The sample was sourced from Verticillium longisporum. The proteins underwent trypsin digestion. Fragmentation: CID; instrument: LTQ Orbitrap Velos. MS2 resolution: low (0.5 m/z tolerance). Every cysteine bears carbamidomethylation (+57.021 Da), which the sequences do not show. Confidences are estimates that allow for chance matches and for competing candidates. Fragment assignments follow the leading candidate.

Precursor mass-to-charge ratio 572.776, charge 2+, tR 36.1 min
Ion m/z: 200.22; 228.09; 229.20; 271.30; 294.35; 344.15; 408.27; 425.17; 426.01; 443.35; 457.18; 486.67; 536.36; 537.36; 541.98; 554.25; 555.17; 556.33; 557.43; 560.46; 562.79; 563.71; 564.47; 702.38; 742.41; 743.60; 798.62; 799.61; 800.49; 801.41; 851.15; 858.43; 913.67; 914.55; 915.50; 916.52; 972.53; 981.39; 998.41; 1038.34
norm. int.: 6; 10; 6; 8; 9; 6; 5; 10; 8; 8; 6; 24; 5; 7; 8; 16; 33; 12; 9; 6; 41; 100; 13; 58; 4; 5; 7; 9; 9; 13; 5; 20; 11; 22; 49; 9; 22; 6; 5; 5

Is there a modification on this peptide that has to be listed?
None to report.

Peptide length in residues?
The peptide is 10 residues long.

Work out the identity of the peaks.
y2: 294.35
y3: 457.18
y5: 702.38
y6: 801.41
y7: 858.43
y8: 972.53
y8^2: 486.67
y9^2: 537.36
b4: 344.15
b5: 443.35
b9: 998.41
y4-NH3: 554.25
b5-H2O: 425.17
b9-NH3: 981.39
p-H2O^2: 563.71

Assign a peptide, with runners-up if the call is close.
* ATNGVMNYFK [99%]

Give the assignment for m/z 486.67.
The signal at m/z 486.67 is annotated y8^2: the last 8 residues (NGVMNYFK), charge 2+.